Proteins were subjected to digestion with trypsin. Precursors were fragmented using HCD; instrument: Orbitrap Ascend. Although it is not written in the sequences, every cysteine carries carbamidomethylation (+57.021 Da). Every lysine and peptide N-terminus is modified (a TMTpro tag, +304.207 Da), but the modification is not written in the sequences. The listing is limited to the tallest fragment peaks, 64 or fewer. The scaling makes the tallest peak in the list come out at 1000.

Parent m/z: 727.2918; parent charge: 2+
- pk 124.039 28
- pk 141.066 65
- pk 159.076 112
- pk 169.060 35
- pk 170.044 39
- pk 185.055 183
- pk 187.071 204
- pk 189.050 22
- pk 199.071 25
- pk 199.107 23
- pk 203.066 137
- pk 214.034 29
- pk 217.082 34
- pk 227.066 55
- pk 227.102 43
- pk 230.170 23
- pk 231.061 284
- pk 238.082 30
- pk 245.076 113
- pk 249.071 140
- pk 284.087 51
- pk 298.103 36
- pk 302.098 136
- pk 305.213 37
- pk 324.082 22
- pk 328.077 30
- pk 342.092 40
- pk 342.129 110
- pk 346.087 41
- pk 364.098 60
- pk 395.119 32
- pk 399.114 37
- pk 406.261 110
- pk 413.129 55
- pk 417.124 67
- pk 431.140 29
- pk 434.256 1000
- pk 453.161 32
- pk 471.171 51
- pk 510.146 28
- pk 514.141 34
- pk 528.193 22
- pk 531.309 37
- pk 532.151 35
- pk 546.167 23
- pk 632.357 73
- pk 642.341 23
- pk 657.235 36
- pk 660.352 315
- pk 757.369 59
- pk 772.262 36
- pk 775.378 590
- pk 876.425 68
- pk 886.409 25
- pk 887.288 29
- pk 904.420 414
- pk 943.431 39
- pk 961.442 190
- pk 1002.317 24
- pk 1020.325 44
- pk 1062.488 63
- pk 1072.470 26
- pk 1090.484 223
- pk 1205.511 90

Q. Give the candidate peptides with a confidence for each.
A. EPEDEGEDDD (prob. 99%)

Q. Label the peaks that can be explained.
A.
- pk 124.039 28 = ?
- pk 141.066 65 = ?
- pk 159.076 112 = int. EG-CO
- pk 169.060 35 = int. EG-H2O
- pk 170.044 39 = ?
- pk 185.055 183 = ?
- pk 187.071 204 = int. EG
- pk 189.050 22 = ?
- pk 199.071 25 = ?
- pk 199.107 23 = int. PE-CO
- pk 203.066 137 = ?
- pk 214.034 29 = ?
- pk 217.082 34 = int. ED-CO
- pk 227.066 55 = int. ED-H2O
- pk 227.102 43 = int. PE
- pk 230.170 23 = ?
- pk 231.061 284 = y2-H2O
- pk 238.082 30 = ?
- pk 245.076 113 = int. ED
- pk 249.071 140 = y2
- pk 284.087 51 = int. DEG-H2O
- pk 298.103 36 = ?
- pk 302.098 136 = int. DEG
- pk 305.213 37 = tag ion
- pk 324.082 22 = ?
- pk 328.077 30 = ?
- pk 342.092 40 = ?
- pk 342.129 110 = int. PED
- pk 346.087 41 = y3-H2O
- pk 364.098 60 = y3
- pk 395.119 32 = ?
- pk 399.114 37 = ?
- pk 406.261 110 = a1
- pk 413.129 55 = ?
- pk 417.124 67 = int. GEDD
- pk 431.140 29 = int. EDEG
- pk 434.256 1000 = b1
- pk 453.161 32 = ?
- pk 471.171 51 = int. PEDE
- pk 510.146 28 = ?
- pk 514.141 34 = ?
- pk 528.193 22 = int. PEDEG
- pk 531.309 37 = b2
- pk 532.151 35 = y5-H2O
- pk 546.167 23 = ?
- pk 632.357 73 = a3
- pk 642.341 23 = b3-H2O
- pk 657.235 36 = int. PEDEGE
- pk 660.352 315 = b3
- pk 757.369 59 = b4-H2O
- pk 772.262 36 = ?
- pk 775.378 590 = b4
- pk 876.425 68 = a5
- pk 886.409 25 = b5-H2O
- pk 887.288 29 = ?
- pk 904.420 414 = b5
- pk 943.431 39 = b6-H2O
- pk 961.442 190 = b6
- pk 1002.317 24 = y9-H2O
- pk 1020.325 44 = y9
- pk 1062.488 63 = a7
- pk 1072.470 26 = b7-H2O
- pk 1090.484 223 = b7
- pk 1205.511 90 = b8

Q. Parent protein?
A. Acidic leucine-rich nuclear phosphoprotein 32 family member A (ANP32A, P39687), residues 240 to 249.